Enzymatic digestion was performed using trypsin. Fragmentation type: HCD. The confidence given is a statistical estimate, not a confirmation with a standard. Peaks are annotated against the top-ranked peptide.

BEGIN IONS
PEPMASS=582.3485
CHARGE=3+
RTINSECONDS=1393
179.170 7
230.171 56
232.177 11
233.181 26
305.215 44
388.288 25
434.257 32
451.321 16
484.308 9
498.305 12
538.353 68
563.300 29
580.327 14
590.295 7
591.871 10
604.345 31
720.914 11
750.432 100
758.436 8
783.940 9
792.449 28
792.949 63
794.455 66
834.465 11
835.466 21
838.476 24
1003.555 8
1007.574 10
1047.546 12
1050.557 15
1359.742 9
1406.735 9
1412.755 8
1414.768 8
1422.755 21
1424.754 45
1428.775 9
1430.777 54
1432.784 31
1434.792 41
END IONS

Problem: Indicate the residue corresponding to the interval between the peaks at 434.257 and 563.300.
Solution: A gap of 129.043 fits glutamate (E), residue mass 129.043.

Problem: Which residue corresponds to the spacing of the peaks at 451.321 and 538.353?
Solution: The step is 87.032; serine (S) has residue mass 87.032 and matches it.

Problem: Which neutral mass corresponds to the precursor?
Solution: It comes to 1744.024 Da, via (m/z − 1.00728) × 3.

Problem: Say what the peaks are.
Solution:
y(1) +K(+304.21): 451.321
y(2) +S: 538.353
y(4) +PD: 750.432
y(5)²⁺ +K(+304.21): 591.871
b(1) +(+304.21)-E: 434.257
b(2) +E: 563.300
b(3)²⁺ +K(+304.21): 498.305
b(5)²⁺ +PD: 604.345
intact tag: 305.215

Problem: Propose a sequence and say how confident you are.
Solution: (+304.21)-EEK(+304.21)PDSK(+304.21) (99%)

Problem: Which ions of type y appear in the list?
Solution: y1, y2, y4 and y5.

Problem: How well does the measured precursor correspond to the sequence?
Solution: Taking 582.3469 as the calculated m/z, the error equals +2.8 ppm.